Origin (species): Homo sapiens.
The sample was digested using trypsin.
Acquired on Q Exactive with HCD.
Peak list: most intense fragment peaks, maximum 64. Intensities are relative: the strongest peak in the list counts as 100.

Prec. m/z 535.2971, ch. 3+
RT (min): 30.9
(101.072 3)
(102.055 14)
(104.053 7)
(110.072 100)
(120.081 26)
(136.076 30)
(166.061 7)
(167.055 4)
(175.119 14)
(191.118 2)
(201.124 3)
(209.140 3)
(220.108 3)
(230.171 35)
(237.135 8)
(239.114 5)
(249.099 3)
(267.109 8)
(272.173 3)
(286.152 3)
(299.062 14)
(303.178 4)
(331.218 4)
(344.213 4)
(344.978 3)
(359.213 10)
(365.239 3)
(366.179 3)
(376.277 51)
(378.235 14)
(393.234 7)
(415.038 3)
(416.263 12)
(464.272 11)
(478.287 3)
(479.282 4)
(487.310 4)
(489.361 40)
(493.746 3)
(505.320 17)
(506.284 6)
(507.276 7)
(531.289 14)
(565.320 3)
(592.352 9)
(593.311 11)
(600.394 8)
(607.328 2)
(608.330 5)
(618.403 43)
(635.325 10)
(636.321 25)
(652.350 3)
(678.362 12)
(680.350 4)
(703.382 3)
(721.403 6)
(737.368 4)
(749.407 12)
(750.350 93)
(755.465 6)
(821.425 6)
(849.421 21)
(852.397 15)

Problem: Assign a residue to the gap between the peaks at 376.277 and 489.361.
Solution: The interval measures 113.084 and matches leucine or isoleucine (L/I), residue mass 113.084.

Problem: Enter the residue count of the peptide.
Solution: It contains 9 residues.

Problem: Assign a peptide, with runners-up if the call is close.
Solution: (+229.16)-EFEDVHELK(+229.16) (prob. 99%)

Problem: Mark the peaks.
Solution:
- 376.277: y1
- 489.361: y2
- 618.403: y3
- 755.465: y4
- 378.235: y4^2+
- 359.213: b1
- 506.284: b2
- 635.325: b3
- 750.350: b4
- 849.421: b5
- 493.746: b6^2+
- 600.394: y3-H2O
- 331.218: a1
- 478.287: a2
- 607.328: a3
- 821.425: a5
- 209.140: int. VH-CO
- 237.135: int. VH
- 239.114: int. HE-CO
- 249.099: int. HE-H2O
- 267.109: int. HE
- 366.179: int. VHE
- 102.055: Imm-E
- 110.072: Imm-H
- 120.081: Imm-F
- 230.171: tag ion

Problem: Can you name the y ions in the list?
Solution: y1, y2, y3 and y4.

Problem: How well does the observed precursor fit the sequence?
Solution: The error is +2.2 ppm, given a calculated m/z of 535.2959.

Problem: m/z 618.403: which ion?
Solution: m/z 618.403 is identified as y3, representing the last 3 residues (ELK), charge 1+.

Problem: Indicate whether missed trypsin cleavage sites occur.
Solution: No missed cleavages.